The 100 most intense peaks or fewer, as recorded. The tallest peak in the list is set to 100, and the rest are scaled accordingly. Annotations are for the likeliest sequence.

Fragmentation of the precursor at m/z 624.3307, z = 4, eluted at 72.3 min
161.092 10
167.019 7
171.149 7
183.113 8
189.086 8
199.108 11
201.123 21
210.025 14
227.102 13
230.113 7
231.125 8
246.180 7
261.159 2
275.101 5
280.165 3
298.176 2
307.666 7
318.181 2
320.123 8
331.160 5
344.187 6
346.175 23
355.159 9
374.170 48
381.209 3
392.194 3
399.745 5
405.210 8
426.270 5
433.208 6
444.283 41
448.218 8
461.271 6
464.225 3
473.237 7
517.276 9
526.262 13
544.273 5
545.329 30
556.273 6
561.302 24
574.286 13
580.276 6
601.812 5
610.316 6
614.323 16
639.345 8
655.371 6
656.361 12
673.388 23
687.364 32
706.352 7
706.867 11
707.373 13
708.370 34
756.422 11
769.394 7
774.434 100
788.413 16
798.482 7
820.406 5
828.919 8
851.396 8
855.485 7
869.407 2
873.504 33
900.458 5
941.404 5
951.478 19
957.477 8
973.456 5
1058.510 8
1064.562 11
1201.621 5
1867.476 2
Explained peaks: {"246.18": "y2", "461.27": "y4", "687.36": "y6", "344.19": "y6²⁺", "788.41": "y7", "951.48": "y8", "1064.56": "y9", "1201.62": "y10", "448.22": "b4", "561.30": "b5", "708.37": "b6", "656.36": "y11-H2O²⁺", "828.92": "y14-NH3²⁺", "227.10": "b2-NH3", "544.27": "b5-NH3", "346.18": "b6-NH3²⁺", "517.28": "b9-NH3²⁺", "706.87": "b12-H2O²⁺", "318.18": "GFL internal", "320.12": "N[Deamidated]GF internal", "355.16": "PEQ internal", "433.21": "N[Deamidated]GFL internal", "473.24": "QTDK internal", "707.37": "b12-H2O²⁺ 13C"}
Best match: KN[Deamidated]GFLFIQTDKHIYTPEQSVK [very likely]
Modified residues: deamidation on N2
Monoisotopic mass: 2493.2904 Da
Backbone bonds with an ion: 10 of 20
Protein match: Complement C5 isoform X1 (c5, A0A1S3PRG9)
Protein positions: 121-141
Species: Salmo salar

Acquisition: Source organism: Salmo salar. Sample details: material: blood plasma. For digestion, trypsin was used. The mass spectrometer used for acquisition was Q Exactive.